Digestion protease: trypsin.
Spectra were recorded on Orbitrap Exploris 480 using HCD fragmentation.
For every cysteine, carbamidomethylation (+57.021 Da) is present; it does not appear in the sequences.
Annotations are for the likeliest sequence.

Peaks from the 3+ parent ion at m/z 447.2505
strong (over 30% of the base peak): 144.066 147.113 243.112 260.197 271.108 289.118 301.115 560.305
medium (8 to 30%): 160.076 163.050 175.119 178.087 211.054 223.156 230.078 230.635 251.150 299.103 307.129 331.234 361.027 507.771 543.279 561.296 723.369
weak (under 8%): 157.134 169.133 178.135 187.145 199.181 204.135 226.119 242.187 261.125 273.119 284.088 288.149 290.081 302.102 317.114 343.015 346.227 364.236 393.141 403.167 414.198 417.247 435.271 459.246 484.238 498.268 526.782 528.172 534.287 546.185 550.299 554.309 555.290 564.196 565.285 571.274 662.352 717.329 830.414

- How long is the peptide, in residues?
  11 residues long.

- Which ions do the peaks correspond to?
  y1 147.113 | y3^2+ 187.145 | a2 223.156 | y2-H2O 242.187 | b2 251.150 | y2 260.197 | b3-H2O 346.227 | b3 364.236 | b4 435.271 | b8^2+ 484.238 | b5 550.299 | y5 662.352

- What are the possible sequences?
  HILADKCEIIK - almost certain

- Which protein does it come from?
  Phosphomevalonate kinase (692835, A0A8R2GBA3), residues 38 to 48; number of other genes with the same peptide: 1.

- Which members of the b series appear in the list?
  b2, b3, b4, b5 and b8.